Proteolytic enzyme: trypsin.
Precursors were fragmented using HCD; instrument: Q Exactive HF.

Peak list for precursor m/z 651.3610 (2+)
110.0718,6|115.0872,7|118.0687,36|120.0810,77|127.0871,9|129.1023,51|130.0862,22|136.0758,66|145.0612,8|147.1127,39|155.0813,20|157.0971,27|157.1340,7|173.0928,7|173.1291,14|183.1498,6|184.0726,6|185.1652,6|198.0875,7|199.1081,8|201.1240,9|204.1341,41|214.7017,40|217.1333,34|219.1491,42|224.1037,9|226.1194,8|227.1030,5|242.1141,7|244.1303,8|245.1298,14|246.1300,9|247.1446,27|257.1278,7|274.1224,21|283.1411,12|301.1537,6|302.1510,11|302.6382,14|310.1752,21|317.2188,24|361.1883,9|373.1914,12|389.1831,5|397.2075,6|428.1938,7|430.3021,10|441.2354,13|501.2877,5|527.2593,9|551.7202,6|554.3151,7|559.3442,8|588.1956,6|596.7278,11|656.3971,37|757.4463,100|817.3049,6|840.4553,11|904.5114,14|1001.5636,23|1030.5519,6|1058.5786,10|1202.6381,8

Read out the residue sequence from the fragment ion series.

Precursor neutral mass is 1300.707 Da (m/z 651.3610, charge state 2+).

Reading from the C-terminal end, the y series starts at water plus a proton (19.018):
y1 147.1127: +128.0949 = K
y2 204.1341: +57.0214 = G
y3 317.2188: +113.0847 = L/I
y4 430.3021: +113.0833 = L/I
y5 559.3442: +129.0421 = E
y7 757.4463: +198.1021 = a gap that fits P + T (order open)
y8 904.5114: +147.0651 = F
y9 1001.5636: +97.0522 = P
y10 1058.5786: +57.0150 = G
y12 1202.6381: +144.0595 = a gap that fits G + S (order open)
Interval from the last y ion to the full peptide (MH+): 99.08 = V

b ions: N-terminus first, starting mass one proton (1.007):
b? 157.0971: +156.0898 = a gap that fits R, or G + V (order open)
b? 244.1303: +87.0332 = S
b? 301.1537: +57.0234 = G

From b 157.0971, y 1202.6381 and the neutral mass: 57.01 = G

Together the steps give VGSGPF[198.1021]ELLGK, with each open stretch written as its mass. Read L as L or I.

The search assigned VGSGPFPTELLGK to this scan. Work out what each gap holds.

Gap 198.1021 -> PT (198.100)
The peptide's calculated mass is 1300.703 Da.

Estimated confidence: 99%
Ions assigned:
  120.0810 imm. F
  127.0871 internal GP-CO
  129.1023 a2
  130.0862 y1-NH3
  145.0612 internal GS
  147.1127 y1
  155.0813 internal GP
  157.0971 b2
  199.1081 internal PT
  204.1341 y2
  217.1333 internal PF-CO
  224.1037 internal SGP-H2O
  226.1194 b3-H2O
  242.1141 internal SGP
  244.1303 b3
  245.1298 internal PF
  283.1411 b4-H2O
  301.1537 b4
  302.1510 internal GPF
  317.2188 y3
  389.1831 internal SGPF
  430.3021 y4
  441.2354 internal PTEL
  501.2877 y9(2+)
  527.2593 b6-H2O
  554.3151 internal PTELL
  559.3442 y5
  757.4463 y7
  904.5114 y8
  1001.5636 y9
  1058.5786 y10
  1202.6381 y12